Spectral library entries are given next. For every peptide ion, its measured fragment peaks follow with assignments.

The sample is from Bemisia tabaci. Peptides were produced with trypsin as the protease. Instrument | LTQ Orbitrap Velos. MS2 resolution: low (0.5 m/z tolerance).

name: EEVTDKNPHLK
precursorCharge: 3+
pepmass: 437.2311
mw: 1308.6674
masses: [175.1, 241.2, 247.8, 253.2, 260.3, 301.6, 312.5, 322.5, 340.4, 344.6, 345.6, 351.7, 358.4, 360.3, 369.1, 377.6, 417.2, 418.1, 419.4, 420.2, 423.4, 425.2, 426.0, 427.0, 428.2, 429.0, 431.4, 432.1, 441.3, 459.3, 468.2, 468.9, 477.0, 494.3, 495.4, 502.7, 516.9, 517.9, 524.2, 526.4, 538.2, 550.9, 560.2, 571.9, 573.1, 573.8, 582.4, 608.4, 643.4, 659.4, 687.3, 688.3, 798.4]
heights: [1, 2, 3, 3, 1, 1, 2, 1, 3, 7, 1, 4, 1, 1, 12, 1, 1, 2, 3, 2, 1, 8, 15, 2, 5, 4, 100, 1, 2, 2, 6, 2, 23, 6, 1, 2, 4, 3, 1, 15, 2, 2, 1, 2, 2, 1, 4, 1, 1, 3, 5, 2, 1]
annotation: [null, "b2-H2O", "y4^2", null, null, null, null, null, null, null, null, "b6^2", null, null, "y6^2", null, null, null, null, null, null, null, "y7^2", null, null, null, "p-H2O^3", null, null, null, null, null, "y8^2", "y4", "y4 13C", null, null, null, null, "y9^2", null, null, null, null, null, null, null, null, null, null, null, null, null]
Probability correct: 99%

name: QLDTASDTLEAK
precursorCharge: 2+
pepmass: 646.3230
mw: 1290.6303
masses: [218.2, 288.4, 302.5, 345.4, 347.5, 398.5, 416.3, 417.4, 423.4, 424.4, 441.3, 442.5, 456.4, 460.4, 466.2, 467.7, 468.4, 474.2, 484.3, 494.2, 495.3, 502.3, 512.2, 513.2, 529.3, 531.2, 545.3, 553.2, 556.9, 561.2, 569.2, 571.3, 581.3, 599.3, 603.3, 605.6, 610.2, 614.4, 616.3, 617.0, 619.8, 628.2, 628.9, 631.0, 634.2, 637.4, 638.2, 676.3, 703.4, 745.5, 763.4, 764.4, 790.3, 791.3, 815.3, 816.3, 834.3, 835.3, 910.4, 935.3, 990.4, 1050.3, 1051.4, 1056.3]
heights: [1, 1, 2, 1, 1, 1, 6, 2, 3, 1, 5, 2, 1, 2, 1, 1, 1, 1, 1, 5, 1, 2, 3, 1, 1, 1, 1, 2, 1, 3, 1, 1, 1, 1, 1, 1, 4, 9, 2, 2, 2, 20, 19, 1, 2, 100, 2, 5, 1, 1, 18, 3, 5, 2, 1, 1, 8, 2, 2, 2, 1, 6, 1, 1]
annotation: [null, null, null, null, null, null, null, null, null, null, "b4-NH3", null, null, "y4", null, null, null, null, null, null, null, null, "b5-NH3", null, null, null, null, null, null, "y5", null, null, null, null, null, null, null, null, null, null, null, null, null, null, null, "p-H2O^2", null, "y6", null, null, "y7", "y7 13C", null, null, null, null, "y8", "y8 13C", null, "y9", null, "y10", "y10 13C", null]
Probability correct: 99%

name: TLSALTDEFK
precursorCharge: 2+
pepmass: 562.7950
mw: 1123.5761
masses: [187.1, 215.1, 263.3, 294.4, 302.3, 355.5, 373.5, 447.1, 450.4, 455.8, 458.5, 468.4, 469.8, 486.3, 512.0, 524.0, 528.5, 529.2, 532.4, 533.3, 534.3, 535.3, 538.3, 539.4, 540.4, 541.5, 542.4, 544.5, 545.3, 546.5, 547.5, 548.2, 550.7, 551.4, 552.9, 553.9, 569.2, 600.2, 618.5, 639.2, 640.3, 662.6, 673.1, 692.6, 703.7, 707.4, 708.3, 712.9, 734.5, 752.4, 753.4, 770.6, 780.5, 785.4, 794.3, 813.4, 823.4, 824.4, 831.4, 862.4, 879.4, 892.4, 910.4, 911.3]
heights: [16, 13, 2, 3, 2, 5, 3, 4, 2, 2, 2, 6, 6, 6, 3, 4, 3, 2, 2, 5, 3, 3, 10, 3, 2, 3, 2, 6, 6, 3, 3, 2, 8, 4, 10, 81, 2, 1, 1, 17, 4, 2, 2, 1, 2, 3, 2, 19, 1, 16, 4, 2, 1, 6, 2, 2, 9, 3, 2, 2, 3, 4, 100, 21]
annotation: ["a2", "b2", null, null, null, null, null, null, null, "y8^2", null, null, null, "b5", null, null, null, null, null, null, null, null, "y4", "y4 13C", null, null, null, null, null, null, null, null, null, null, null, "p-H2O^2", "b6-H2O", null, null, "y5", "y5 13C", null, null, null, null, null, null, null, null, "y6", "y6 13C", null, null, null, null, "b8-H2O", "y7", "y7 13C", "b8", null, null, "y8-H2O", "y8", "y8 13C"]
Probability correct: 99%

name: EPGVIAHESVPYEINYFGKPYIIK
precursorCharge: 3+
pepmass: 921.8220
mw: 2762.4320
masses: [337.6, 365.4, 390.5, 478.4, 621.9, 633.4, 678.2, 679.1, 686.4, 794.7, 815.3, 818.4, 819.5, 827.7, 846.9, 873.1, 874.2, 879.1, 883.9, 884.5, 890.7, 891.4, 892.3, 896.4, 897.4, 902.3, 903.4, 904.3, 905.1, 906.9, 908.0, 909.7, 910.7, 912.7, 965.5, 966.5, 967.4, 983.4, 984.4, 1001.4, 1002.4, 1003.3, 1020.4, 1022.0, 1030.6, 1031.4, 1038.7, 1039.6, 1074.6, 1075.3, 1096.4, 1099.2, 1100.1, 1128.4, 1132.4, 1134.7, 1135.6, 1191.3, 1192.1, 1242.5, 1243.7, 1245.6, 1390.5, 1391.6]
heights: [15, 15, 16, 13, 20, 30, 20, 21, 16, 21, 15, 50, 26, 18, 78, 55, 30, 71, 24, 12, 24, 30, 18, 16, 19, 22, 14, 19, 25, 21, 37, 23, 65, 14, 42, 56, 12, 33, 25, 96, 58, 15, 12, 12, 32, 20, 13, 31, 25, 13, 17, 81, 31, 16, 52, 100, 56, 53, 45, 25, 31, 28, 20, 14]
annotation: [null, null, null, null, "y10^2", "y5", null, null, null, "y20^3", "b8-H2O or y13-H2O^2", "y7", "y7 13C", "y21^3", null, "y14^2", null, "y23^3", null, null, null, null, null, null, null, "b9-H2O", "b9-H2O 13C", null, null, null, null, null, null, null, "y8", "y16^2", null, null, null, null, null, null, null, null, "y17^2", null, null, null, null, null, null, "y18^2", null, "y9", null, "y19^2", null, "y20^2", null, "y10", "b22-H2O^2", null, null, null]
Probability correct: 99%

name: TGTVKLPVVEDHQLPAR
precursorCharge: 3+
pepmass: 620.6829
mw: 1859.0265
masses: [242.1, 341.5, 343.4, 344.3, 361.4, 362.1, 402.5, 419.1, 442.1, 456.4, 457.4, 474.4, 497.4, 506.1, 532.9, 534.3, 535.7, 562.1, 562.8, 567.8, 568.4, 581.2, 582.3, 584.4, 585.4, 587.2, 600.3, 601.7, 602.6, 603.5, 606.0, 607.9, 609.1, 610.6, 611.5, 612.3, 630.6, 631.4, 647.6, 678.6, 687.6, 688.5, 693.9, 703.0, 721.4, 742.7, 745.5, 751.3, 752.0, 759.5, 760.4, 796.5, 801.2, 808.5, 812.5, 836.4, 837.3, 843.6, 882.4, 883.5, 892.3, 965.3, 1011.3, 1139.5]
heights: [13, 13, 31, 11, 29, 14, 17, 23, 15, 46, 11, 11, 16, 11, 23, 13, 18, 39, 12, 35, 27, 21, 21, 47, 18, 16, 50, 16, 22, 15, 22, 15, 77, 19, 100, 11, 66, 42, 14, 15, 91, 21, 19, 34, 26, 16, 26, 63, 50, 24, 11, 12, 34, 13, 13, 17, 17, 15, 27, 15, 13, 18, 13, 18]
annotation: ["b3-H2O", null, "y3", null, "y6^2", null, null, null, null, "y4", "y4 13C", null, null, null, "y9^2", null, null, null, null, null, "y15^3", null, "y10^2 or b6-H2O", "y5", "y5 13C", "y16^3", "b6", null, null, null, null, null, null, null, null, null, null, null, null, null, "y12^2", null, "b13-H2O^2", "b13^2", "y6", null, null, "y13^2", null, "b14^2", null, "b8", "y14^2", null, null, "y7", null, "b16^2", null, null, null, null, null, "b11"]
Probability correct: 99%